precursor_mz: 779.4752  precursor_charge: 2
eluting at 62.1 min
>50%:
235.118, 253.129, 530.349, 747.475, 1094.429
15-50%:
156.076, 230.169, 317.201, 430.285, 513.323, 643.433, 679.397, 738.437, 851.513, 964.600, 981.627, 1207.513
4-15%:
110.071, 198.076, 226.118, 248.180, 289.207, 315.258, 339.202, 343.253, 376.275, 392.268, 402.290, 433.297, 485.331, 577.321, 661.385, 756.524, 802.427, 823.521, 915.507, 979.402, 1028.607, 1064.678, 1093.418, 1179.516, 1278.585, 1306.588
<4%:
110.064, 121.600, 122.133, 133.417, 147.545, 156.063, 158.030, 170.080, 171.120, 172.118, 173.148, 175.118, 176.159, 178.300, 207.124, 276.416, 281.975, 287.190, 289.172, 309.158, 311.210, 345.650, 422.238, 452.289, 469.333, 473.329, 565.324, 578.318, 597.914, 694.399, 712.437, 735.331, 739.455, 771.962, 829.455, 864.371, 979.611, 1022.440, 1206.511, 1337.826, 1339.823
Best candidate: (tmt)-SLM(ox)PQIIPGK(tmt) (confidence 99%)
Molecular formula: C65[13C]8H126N14[15N]2O18S | Monoisotopic mass: 1556.9366 Da | Precursor mass error: -0.5 ppm | Share of listed intensity explained: 48% | Bonds covered: 8 of 9 | Neutral mass: 1556.936 Da | Residues the ladder does not order: P4-Q5
Peak identities: 530.349 = y3 | 747.475 = prec-CH4SO++ | 230.169 = tag ion | 430.285 = b2 | 513.323 = y3-NH3 | 981.627 = y7 | 643.433 = y4 | 317.201 = b1 | 851.513 = b6-CH4SO | 964.600 = y7-NH3 | 738.437 = b5-CH4SO | 577.321 = b3 | 339.202 = PQI internal | 376.275 = y1 | 402.290 = a2 | 289.207 = a1 | 915.507 = b6 | 802.427 = b5 | 1028.607 = b7 | 756.524 = y5 | 433.297 = y2 | 452.289 = PQII internal

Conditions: Organisms in this study: Homo sapiens and Mus musculus. Conditions of this sample: method: TMT isobaric labelling, high pH reversed-phase fractionation, nanoLC-MS/MS DDA; fraction: fraction 7. Protease: trypsin. MS/MS fragmentation: HCD.